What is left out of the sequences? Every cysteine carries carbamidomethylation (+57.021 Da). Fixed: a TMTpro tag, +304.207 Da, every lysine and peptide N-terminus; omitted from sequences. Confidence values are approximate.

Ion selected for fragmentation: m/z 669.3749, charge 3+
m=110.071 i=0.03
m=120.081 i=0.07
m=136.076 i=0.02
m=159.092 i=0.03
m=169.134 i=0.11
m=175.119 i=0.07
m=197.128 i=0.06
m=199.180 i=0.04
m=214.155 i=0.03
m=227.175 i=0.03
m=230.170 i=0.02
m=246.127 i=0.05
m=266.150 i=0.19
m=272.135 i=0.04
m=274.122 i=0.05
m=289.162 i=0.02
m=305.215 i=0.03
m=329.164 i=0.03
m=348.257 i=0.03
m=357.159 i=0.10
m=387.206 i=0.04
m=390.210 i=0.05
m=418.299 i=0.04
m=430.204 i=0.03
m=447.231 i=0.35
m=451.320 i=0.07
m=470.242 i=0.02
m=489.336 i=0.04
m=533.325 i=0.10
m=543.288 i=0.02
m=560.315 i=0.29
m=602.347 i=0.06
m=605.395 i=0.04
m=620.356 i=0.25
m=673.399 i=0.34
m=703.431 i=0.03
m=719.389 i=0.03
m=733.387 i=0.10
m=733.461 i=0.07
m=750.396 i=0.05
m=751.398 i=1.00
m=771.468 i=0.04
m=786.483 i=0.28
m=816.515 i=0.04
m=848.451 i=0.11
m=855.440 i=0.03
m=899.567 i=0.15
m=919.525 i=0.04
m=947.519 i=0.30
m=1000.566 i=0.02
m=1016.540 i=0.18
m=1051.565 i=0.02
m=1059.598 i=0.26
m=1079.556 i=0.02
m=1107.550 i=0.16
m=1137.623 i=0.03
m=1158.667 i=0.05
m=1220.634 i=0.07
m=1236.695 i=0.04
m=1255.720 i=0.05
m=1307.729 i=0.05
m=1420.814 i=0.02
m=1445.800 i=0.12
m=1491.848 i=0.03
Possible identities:
* LDSMPVCLLLLGTNR: 99%
Modifications: only the fixed ones; Molecular formula: C81[13C]7H153N21[15N]2O25S2; Monoisotopic mass: 2005.1025 Da; Precursor mass error: +0.2 ppm; Share of listed intensity explained: 77%; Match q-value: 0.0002; Neutral mass: 2005.103 Da
Fragment matches: 169.134 int. PV-CO; 175.119 y1; 197.128 int. PV; 199.180 int. LL-CO; 227.175 int. LL; 246.127 int. CL-CO; 272.135 y2-NH3; 274.122 int. CL; 289.162 y2; 305.215 intact tag; 357.159 int. PVC; 387.206 int. CLL; 390.210 y3; 418.299 b1; 430.204 y4-NH3; 447.231 y4; 470.242 int. PVCL; 533.325 b2; 543.288 y5-NH3; 560.315 y5; 602.347 b3-H2O; 620.356 b3; 673.399 y6; 733.387 b4-H2O; 751.398 b4; 786.483 y7; 848.451 b5; 899.567 y8; 919.525 a6; 947.519 b6; 1059.598 y9; 1079.556 a7; 1107.550 b7; 1158.667 y10; 1220.634 b8; 1255.720 y11

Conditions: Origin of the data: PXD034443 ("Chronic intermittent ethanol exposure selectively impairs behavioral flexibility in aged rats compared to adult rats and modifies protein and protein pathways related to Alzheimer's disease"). The specimen is from Rattus norvegicus. Sample conditions: material: hippocampus; time: aged (70 weeks old at start); tmt mix: ethanol gavage and water gavage rats; fraction: 22. Enzyme used for proteolysis: trypsin. Acquisition was done on Q Exactive HF.